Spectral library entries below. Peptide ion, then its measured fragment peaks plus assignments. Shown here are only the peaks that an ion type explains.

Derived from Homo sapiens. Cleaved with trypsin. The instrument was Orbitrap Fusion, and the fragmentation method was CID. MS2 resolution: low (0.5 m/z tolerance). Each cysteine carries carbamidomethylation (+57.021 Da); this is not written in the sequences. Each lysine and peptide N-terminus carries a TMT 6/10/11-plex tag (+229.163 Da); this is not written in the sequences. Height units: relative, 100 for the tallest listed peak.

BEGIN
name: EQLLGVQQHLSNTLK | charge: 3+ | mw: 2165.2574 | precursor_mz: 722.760
m/z,Rel. Int.,assignment
376.3,22.68,y1
377.2,8.01,y1 13C
489.4,22.46,y2
521.4,16.77,y7²⁺
590.5,12.85,y3
600.5,8.53,b3
631.9,95.46,b9²⁺
688.5,87.50,b10²⁺
704.4,43.21,y4
705.4,23.67,y4 13C
713.6,39.99,b4
716.7,44.95,parent-H2O³⁺
732.0,9.61,b11²⁺
770.5,10.96,b5
773.5,11.43,y5-H2O
789.1,20.90,b12²⁺
791.5,100.00,y5
792.5,25.10,y5 13C
839.6,14.47,b13²⁺
869.6,24.78,b6
870.6,8.38,b6 13C
904.7,41.75,y6 or y14²⁺
997.6,19.15,b7
998.5,7.50,b7 13C
1041.7,9.64,y7
1125.7,26.88,b8
1126.6,13.82,b8 13C
END
Chance of being right: 99%

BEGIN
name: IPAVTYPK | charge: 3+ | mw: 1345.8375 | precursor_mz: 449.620
m/z,Rel. Int.,assignment
136.0,6.60,Y immonium
237.2,27.61,y2²⁺
318.7,10.59,y3²⁺
347.3,5.11,b5-H2O²⁺
356.2,4.69,b5²⁺
376.3,6.65,y1
428.7,81.30,b6-H2O²⁺
437.9,41.87,b6²⁺
440.4,3.16,b2
443.7,8.14,parent-H2O³⁺
473.3,100.00,y2
474.3,19.20,y2 13C
610.5,7.40,b4
611.4,1.57,b4 13C
693.5,8.04,b5-H2O
694.6,3.89,b5-H2O 13C
711.5,13.04,b5
712.5,3.17,b5 13C
874.5,7.79,b6
875.6,3.80,b6 13C
END
Chance of being right: 99%